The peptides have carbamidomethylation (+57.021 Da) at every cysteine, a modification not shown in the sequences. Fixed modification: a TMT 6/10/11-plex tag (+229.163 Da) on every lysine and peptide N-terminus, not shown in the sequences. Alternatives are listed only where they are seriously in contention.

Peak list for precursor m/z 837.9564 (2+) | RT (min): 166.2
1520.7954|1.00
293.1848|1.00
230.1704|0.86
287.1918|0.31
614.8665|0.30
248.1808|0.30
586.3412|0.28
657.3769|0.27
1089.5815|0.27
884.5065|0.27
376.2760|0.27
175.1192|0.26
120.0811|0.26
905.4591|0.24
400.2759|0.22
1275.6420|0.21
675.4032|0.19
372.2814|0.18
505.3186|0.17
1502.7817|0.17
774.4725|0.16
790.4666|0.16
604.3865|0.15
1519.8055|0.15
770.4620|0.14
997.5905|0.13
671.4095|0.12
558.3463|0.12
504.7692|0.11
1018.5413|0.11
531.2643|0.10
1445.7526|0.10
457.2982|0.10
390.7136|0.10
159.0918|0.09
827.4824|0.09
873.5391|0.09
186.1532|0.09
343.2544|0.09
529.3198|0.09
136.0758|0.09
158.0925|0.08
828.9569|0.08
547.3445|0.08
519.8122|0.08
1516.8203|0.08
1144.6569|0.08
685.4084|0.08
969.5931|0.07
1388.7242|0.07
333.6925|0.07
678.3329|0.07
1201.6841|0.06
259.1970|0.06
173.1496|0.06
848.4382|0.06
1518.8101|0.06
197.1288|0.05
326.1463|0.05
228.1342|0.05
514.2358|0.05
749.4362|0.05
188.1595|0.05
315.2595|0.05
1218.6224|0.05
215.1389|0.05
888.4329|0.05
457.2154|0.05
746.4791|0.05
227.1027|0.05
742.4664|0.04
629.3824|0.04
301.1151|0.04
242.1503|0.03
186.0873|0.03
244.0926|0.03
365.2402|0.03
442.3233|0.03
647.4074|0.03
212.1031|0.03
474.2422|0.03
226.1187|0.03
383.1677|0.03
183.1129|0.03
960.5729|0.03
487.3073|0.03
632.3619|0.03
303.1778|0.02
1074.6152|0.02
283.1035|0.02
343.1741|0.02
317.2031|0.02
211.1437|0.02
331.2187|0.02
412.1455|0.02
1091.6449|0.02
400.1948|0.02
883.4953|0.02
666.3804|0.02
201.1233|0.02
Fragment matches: tag ion 230.17, b1 287.19, b4 586.34, b5 657.38, y12 1089.58, b8 884.51, y1 175.12, imm F 120.08, y10 905.46, b2 400.28, y14 1275.64, a2 372.28, b6 770.46, b9 997.59, a4 558.35, y11 1018.54, y6 531.26, b3 457.30, b7 827.48, y1-NH3 158.09, parent-H2O²⁺ 828.96, b10 1144.66, a9 969.59, y15 1388.72, y7 678.33, b11 1201.68, a1 259.20, y9 848.44, int(LGG) 228.13, y6-NH3 514.24, y13 1218.62, y10-NH3 888.43, y5-NH3 457.22, a6 742.47, a5 629.38, int(ALG) 242.15, y5 474.24, y2 303.18, y3-NH3 343.17, y4-NH3 400.19
Best candidate: GLGEALGGLFGGGGQR - confident
Mods: only the fixed ones | Chemical formula: C70[13C]4H120N21[15N]O22 | Error: -4.2 ppm | Bonds covered: 13 of 15 | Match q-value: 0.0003 | From protein: Calpain small subunit 2 (CAPNS2, Q96L46) | Location: 14-29 | Protein's organism: Homo sapiens | Neutral mass: 1673.898 Da

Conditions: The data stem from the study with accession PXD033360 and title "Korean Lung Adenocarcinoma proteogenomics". The sample analysed here came from Homo sapiens. The sample: material: lung tissue; clinical group: never-smoker lung adenocarcinoma without EGFR or ALK alteration; extract: tryptic peptides, high-pH reversed-phase fraction, global proteome; fraction: 23. Protease: trypsin. For these measurements the instrument was Q Exactive and fragmentation was done by HCD.